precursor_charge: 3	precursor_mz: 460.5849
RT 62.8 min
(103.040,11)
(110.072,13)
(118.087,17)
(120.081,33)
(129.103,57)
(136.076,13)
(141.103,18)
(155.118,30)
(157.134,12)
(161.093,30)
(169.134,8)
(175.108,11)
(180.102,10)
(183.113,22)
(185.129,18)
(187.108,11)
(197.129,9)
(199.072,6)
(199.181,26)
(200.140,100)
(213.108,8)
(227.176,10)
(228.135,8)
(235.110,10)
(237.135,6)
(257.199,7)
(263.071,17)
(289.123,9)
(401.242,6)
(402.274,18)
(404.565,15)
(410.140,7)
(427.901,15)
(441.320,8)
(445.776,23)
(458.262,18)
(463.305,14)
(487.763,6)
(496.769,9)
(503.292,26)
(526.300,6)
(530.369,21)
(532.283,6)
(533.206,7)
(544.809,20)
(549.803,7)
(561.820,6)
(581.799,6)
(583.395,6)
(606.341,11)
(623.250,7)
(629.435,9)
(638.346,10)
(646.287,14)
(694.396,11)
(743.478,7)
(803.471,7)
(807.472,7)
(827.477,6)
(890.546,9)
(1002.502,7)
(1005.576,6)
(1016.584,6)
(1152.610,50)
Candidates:
1. NIM(ox)DFNVKKLAA (99%)
Calculated monoisotopic mass: 1378.7279 Da
Explained intensity: 37%
Cleavages seen: 8 of 11
Order not fixed by the main ion series: N1-I2, K9-L10
Annotated peaks:
m/z 120.081: imm. F
m/z 161.093: y2
m/z 200.140: a2
m/z 228.135: b2
m/z 402.274: y4
m/z 410.140: M(ox)DF internal
m/z 441.320: KKLA internal
m/z 445.776: y8 2+
m/z 503.292: y9 2+
m/z 530.369: y5
m/z 629.435: y6
m/z 743.478: y7
m/z 890.546: y8
m/z 1005.576: y9
m/z 1152.610: y10

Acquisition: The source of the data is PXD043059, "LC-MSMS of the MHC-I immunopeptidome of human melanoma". Organism: Homo sapiens. The sample: extract: MHC class I immunoprecipitated peptides. The peptides under study were measured in the absence of a protease digestion step. The spectra were recorded on orbitrap.